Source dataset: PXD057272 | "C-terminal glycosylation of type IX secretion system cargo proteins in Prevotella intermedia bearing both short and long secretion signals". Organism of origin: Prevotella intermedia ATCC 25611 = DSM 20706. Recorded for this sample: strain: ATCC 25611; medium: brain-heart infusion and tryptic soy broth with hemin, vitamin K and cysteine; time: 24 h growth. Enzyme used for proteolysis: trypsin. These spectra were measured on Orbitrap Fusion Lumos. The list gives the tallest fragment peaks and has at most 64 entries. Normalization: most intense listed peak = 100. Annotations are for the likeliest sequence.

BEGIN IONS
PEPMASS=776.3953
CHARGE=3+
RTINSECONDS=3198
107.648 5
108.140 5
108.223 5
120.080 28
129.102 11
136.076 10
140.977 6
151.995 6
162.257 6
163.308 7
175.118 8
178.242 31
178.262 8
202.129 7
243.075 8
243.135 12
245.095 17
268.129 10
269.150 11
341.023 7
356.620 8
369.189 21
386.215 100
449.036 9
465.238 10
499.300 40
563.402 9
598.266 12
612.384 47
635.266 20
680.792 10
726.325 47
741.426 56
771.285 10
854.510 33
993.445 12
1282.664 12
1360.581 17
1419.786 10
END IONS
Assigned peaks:
175.118: y1 +R
386.215: y4 +PGG
499.300: y5 +L
612.384: y6 +L
741.426: y7 +E
854.510: y8 +L
598.266: b5
726.325: b6 +Q
1360.581: b12
680.792: b12^2
369.189: y4-NH3
993.445: b9-H2O
243.135: internal LE
635.266: internal PSTFSD
120.080: F immonium
Proposed sequence: AM(ox)EHLQPSTFSDLLELLPGGR
Match confidence: 90%
Other possibilities: none found
Chemical formula: C102H163N27O33S | Error: +0.6 ppm | Matched intensity: 67% | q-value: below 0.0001 | Neutral mass: 2326.164 Da